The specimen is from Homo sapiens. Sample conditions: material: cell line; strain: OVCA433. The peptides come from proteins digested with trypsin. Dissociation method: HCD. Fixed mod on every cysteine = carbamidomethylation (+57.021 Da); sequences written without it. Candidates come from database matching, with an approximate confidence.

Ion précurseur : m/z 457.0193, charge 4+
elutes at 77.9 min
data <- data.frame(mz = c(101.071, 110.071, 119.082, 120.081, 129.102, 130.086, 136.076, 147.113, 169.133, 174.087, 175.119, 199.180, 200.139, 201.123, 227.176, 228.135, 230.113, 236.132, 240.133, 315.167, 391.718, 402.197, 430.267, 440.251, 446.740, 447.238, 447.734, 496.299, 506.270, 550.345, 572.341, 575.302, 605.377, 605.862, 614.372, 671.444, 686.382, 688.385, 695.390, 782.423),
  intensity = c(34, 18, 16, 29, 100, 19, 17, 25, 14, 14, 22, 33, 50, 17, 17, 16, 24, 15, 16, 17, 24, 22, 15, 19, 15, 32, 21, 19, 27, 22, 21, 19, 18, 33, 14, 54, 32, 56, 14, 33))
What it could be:
* NSLSPVQATQKPLVSKK [0.90]
Modified residues: none; Theoretical neutral mass: 1824.0469 Da; Source protein: Ladinin-1 (LAD1, O00515); Location: 120-136; Order not fixed by the main ion series: N1-L3, P5-V6, A8-K11, P12-K16
Assignments:
- 101.071: imm. Q
- 129.102: y1-H2O
- 130.086: y1-NH3
- 147.113: y1
- 174.087: a2
- 315.167: b3
- 402.197: b4
- 550.345: y10^2+
- 605.862: y11-NH3^2+
- 614.372: y11^2+
- 671.444: y6